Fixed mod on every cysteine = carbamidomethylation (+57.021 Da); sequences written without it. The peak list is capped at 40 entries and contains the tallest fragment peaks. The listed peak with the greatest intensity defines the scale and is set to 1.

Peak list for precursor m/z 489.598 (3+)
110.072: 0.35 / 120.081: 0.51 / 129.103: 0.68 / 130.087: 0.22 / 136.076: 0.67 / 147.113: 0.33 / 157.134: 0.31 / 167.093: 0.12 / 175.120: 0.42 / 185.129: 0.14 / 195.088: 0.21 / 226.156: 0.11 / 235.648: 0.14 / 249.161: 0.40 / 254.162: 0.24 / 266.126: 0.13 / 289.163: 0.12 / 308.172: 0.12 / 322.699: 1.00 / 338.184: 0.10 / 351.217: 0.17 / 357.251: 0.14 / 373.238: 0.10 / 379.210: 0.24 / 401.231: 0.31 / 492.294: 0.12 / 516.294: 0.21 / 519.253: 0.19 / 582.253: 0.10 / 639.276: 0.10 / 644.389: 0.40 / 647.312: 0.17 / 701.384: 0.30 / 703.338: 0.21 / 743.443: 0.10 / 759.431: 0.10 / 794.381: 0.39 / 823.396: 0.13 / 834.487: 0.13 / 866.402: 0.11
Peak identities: 147.11 -> y1 | 644.39 -> y5 | 322.70 -> y5^2+ | 185.13 -> b2 | 379.21 -> b4 | 492.29 -> b5 | 823.40 -> b8 | 129.10 -> y1-18 | 130.09 -> y1-17 | 226.16 -> y2-18 | 157.13 -> a2 | 351.22 -> a4 | 266.13 -> int AGH | 308.17 -> int GHL | 338.18 -> int HLS | 401.23 -> int PRF | 110.07 -> immonium H | 120.08 -> immonium F
Top candidate: LAGHLSEDPRFPK
Confidence: fairly confident
Other candidates: none in contention
Modifications: none; Elemental formula: C66H103N19O19; Share of listed intensity explained: 54%; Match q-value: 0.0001; Source protein: Sulfhydryl oxidase 2 (QSOX2, Q6ZRP7); Stretches of unproven order: L1-A2, G3-H4, S6-D8, P9-P12

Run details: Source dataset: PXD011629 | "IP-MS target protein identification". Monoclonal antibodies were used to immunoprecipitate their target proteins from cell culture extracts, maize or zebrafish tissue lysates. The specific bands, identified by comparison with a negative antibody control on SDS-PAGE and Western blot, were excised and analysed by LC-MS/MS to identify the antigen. Experimental condition: material: SDS-PAGE gel band of immunoprecipitate; treatment: immunoprecipitation with monoclonal antibody; extract: antibody pull-down, in-gel digest. Protein digestion was performed with trypsin. The experiment used HCD for fragmentation.